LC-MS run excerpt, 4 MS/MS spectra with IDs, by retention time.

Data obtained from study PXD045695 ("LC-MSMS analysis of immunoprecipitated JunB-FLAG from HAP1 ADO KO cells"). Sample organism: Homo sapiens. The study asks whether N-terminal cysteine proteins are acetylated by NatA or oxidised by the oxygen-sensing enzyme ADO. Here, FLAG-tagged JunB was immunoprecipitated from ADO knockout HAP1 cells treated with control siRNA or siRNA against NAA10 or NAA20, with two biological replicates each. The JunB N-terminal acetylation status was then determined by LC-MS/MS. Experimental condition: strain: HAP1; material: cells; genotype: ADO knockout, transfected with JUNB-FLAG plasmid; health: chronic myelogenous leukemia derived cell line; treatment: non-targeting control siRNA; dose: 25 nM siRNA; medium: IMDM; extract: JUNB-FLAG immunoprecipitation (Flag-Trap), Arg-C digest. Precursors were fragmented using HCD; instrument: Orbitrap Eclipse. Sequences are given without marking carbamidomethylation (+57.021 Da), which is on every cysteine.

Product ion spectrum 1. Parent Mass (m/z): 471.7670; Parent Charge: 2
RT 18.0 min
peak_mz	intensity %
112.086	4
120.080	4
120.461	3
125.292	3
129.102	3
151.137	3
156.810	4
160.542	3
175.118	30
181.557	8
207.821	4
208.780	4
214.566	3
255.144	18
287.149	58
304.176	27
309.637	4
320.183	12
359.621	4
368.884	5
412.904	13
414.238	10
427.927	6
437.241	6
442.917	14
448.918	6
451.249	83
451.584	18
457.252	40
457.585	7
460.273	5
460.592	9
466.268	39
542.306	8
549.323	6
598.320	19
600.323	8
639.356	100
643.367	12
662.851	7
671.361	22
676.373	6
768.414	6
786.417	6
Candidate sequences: {"FRPAGAAPR": "99%"}
PTMs: none; Precursor error: -0.1 ppm; Neutral mass: 941.519 Da; Order not shown by the fragments: F1-R2, A4-A6
Assigned peaks:
y1 175.118
y6 542.306
y7 639.356
y7++ 320.183
b2 304.176
b6 600.323
b7 671.361
b8 768.414
y2-NH3 255.144
b2-NH3 287.149
a7 643.367
immonium R-NH3 112.086
immonium F 120.080

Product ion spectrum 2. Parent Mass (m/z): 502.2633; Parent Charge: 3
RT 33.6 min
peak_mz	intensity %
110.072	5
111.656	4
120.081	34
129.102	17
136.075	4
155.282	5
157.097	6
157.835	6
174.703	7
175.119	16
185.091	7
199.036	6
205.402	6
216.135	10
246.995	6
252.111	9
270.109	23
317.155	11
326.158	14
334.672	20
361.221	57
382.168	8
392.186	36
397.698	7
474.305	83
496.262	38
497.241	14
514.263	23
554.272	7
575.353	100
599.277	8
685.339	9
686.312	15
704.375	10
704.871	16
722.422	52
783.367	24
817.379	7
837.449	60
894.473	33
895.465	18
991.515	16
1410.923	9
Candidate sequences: {"PSKSNPGDFTLSVR": "99%"}
PTMs: none; Precursor error: -0.1 ppm; Species: Homo sapiens; Neutral mass: 1503.768 Da; Order not shown by the fragments: S4-N5, S12-V13
Assigned peaks:
y1 175.119
y3 361.221
y4 474.305
y5 575.353
y6 722.422
y7 837.449
y8 894.473
y9 991.515
y9++ 496.262
y13++ 704.375
b2 185.091
b3++ 157.097
b5 514.263
b7++ 334.672
b8 783.367
b8++ 392.186
b5-NH3 497.241
b7-NH3++ 326.158
int. SK 216.135
int. PGD 270.109
immonium F 120.081
y13++ isotope 704.871

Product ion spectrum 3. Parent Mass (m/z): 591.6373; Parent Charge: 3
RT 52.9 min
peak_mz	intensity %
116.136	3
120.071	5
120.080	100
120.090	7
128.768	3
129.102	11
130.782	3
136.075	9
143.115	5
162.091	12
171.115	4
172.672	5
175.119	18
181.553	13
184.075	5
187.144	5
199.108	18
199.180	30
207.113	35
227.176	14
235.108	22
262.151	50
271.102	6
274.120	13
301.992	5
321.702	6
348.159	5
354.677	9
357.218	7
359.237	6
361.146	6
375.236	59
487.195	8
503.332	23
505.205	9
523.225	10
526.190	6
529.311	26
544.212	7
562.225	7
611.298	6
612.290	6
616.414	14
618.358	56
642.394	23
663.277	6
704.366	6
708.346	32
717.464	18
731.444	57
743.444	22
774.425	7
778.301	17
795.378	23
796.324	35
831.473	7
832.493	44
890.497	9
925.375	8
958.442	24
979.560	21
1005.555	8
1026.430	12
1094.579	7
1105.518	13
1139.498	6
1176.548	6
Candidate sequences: {"LLAAVEAFYSPPSHDR": "99%"}
PTMs: none; Precursor error: +0.4 ppm; Species: Homo sapiens; Neutral mass: 1771.890 Da; Order not shown by the fragments: A3-E6, P12-D15
Assigned peaks:
y1 175.119
y5 611.298
y6 708.346
y6++ 354.677
y7 795.378
y8 958.442
y9 1105.518
y10 1176.548
b2 227.176
a2 199.180
int. EAF 348.159
immonium F 120.080
immonium Y 136.075

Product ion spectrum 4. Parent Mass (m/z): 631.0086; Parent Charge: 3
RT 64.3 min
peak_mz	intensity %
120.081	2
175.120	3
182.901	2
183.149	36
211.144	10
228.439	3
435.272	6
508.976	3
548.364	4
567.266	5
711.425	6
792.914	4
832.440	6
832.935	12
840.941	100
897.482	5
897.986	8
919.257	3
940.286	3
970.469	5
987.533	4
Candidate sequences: {"PIPPRDEVFEYIIFR": "99%"}
PTMs: none; Precursor error: +0.0 ppm; Species: Homo sapiens; Neutral mass: 1890.004 Da; Order not shown by the fragments: P3-V8, F9-E10, I13-F14
Assigned peaks:
y1 175.120
y3 435.272
y4 548.364
y5 711.425
y7 987.533
y13++ 840.941
y14++ 897.482
b2 211.144
y13-NH3++ 832.440
a2 183.149
immonium F 120.081
y13-NH3++ isotope 832.935
y14++ isotope 897.986